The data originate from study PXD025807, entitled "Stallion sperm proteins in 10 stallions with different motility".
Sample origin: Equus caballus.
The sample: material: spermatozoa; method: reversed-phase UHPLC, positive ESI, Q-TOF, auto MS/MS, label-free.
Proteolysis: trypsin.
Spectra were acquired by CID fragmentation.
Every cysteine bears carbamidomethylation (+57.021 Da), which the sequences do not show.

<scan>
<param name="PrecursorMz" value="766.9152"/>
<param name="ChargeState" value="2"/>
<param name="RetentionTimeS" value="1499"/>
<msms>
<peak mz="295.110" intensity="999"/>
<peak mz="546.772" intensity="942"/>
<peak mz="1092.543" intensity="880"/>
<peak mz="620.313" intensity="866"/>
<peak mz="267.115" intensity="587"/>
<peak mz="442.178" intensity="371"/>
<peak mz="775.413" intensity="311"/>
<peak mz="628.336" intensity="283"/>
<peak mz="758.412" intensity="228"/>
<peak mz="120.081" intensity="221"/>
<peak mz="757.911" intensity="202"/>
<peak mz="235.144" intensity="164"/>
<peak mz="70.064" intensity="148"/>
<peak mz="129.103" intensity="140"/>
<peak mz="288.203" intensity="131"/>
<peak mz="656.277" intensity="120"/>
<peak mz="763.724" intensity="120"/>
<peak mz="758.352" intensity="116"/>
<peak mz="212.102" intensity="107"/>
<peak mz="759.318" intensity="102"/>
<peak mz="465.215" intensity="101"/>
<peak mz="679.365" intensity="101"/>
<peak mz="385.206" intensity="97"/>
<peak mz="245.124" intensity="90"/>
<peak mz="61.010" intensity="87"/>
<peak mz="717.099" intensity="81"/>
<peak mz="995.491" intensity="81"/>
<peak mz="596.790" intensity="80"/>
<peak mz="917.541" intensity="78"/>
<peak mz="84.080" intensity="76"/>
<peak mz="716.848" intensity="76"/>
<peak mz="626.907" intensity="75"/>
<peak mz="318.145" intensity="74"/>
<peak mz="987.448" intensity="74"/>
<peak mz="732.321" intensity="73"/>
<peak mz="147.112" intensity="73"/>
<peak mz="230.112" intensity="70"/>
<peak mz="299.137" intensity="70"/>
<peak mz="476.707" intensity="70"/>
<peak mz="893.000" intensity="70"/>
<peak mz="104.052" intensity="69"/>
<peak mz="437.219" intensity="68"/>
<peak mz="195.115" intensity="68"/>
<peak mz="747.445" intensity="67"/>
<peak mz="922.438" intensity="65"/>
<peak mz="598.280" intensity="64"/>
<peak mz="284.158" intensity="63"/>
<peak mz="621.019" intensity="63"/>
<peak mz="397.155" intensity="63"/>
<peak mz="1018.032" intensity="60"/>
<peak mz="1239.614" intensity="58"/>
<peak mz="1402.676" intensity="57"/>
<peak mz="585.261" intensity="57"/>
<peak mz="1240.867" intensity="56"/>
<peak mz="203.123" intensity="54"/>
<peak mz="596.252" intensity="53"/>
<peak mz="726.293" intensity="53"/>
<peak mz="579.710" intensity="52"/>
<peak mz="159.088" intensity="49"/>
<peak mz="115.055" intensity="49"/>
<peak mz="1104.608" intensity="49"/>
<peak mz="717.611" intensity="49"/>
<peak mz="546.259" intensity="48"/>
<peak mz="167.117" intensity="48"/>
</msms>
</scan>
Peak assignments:
* 147.112 = y(1)
* 747.445 = y(6)
* 917.541 = y(8)
* 230.112 = b(2)
* 129.103 = y(1)-H2O
* 212.102 = b(2)-H2O
* 299.137 = b(3)-H2O
* 598.280 = b(6)-H2O
* 656.277 = b(7)-NH3
* 757.911 = precursor-H2O²⁺
* 758.412 = precursor-NH3²⁺
* 84.080 = K-NH3 immonium
Ranking:
#1 QTSLDAGILVTWTK	90%
Bond coverage: 4 of 13 | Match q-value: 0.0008 | Species: Equus caballus
Probably co-isolated: MYFPGYFPNELR/2 at m/z 767.36, with y(2) 288.203, b(2) 295.110, b(3) 442.178, b(5) 596.252, b(6) 759.318, y(6) 775.413, y(8) 995.491, y(9) 1092.543, y(10) 1239.614, y(11) 1402.676